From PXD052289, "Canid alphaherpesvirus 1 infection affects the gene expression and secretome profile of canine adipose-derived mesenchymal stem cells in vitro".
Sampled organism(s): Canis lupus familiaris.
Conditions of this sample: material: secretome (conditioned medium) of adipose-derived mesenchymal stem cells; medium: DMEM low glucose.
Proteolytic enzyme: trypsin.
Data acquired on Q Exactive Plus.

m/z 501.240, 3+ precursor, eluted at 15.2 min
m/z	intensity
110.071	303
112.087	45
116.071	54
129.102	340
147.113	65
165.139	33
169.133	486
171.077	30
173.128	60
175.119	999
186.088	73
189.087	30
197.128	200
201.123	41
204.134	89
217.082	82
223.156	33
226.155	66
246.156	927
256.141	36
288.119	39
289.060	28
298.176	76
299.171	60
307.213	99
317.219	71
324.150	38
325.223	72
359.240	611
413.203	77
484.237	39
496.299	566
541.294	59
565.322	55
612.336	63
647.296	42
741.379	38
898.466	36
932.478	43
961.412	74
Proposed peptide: KPVTDAENC[Trioxidation]HLAR, 90%
Chemical formula: C60H100N20O23S | Protein's organism: Bos taurus | Precursor neutral mass: 1500.698 Da | Stretches of unproven order: K1-P2, T4-D5
Fragment assignments: 175.119 y1, 246.156 y2, 359.240 y3, 496.299 y4, 647.296 y5, 324.150 y5^2+, 961.412 y8, 226.155 b2, 325.223 b3, 541.294 b5, 612.336 b6, 741.379 b7, 307.213 b3-H2O, 169.133 internal PV-CO, 173.128 internal VT-CO, 189.087 internal TD-CO, 197.128 internal PV, 201.123 internal VT, 217.082 internal TD, 288.119 internal TDA, 289.060 internal C[Trioxidation]H, 298.176 internal PVT, 413.203 internal PVTD, 484.237 internal PVTDA, 110.071 immonium H, 112.087 immonium R-NH3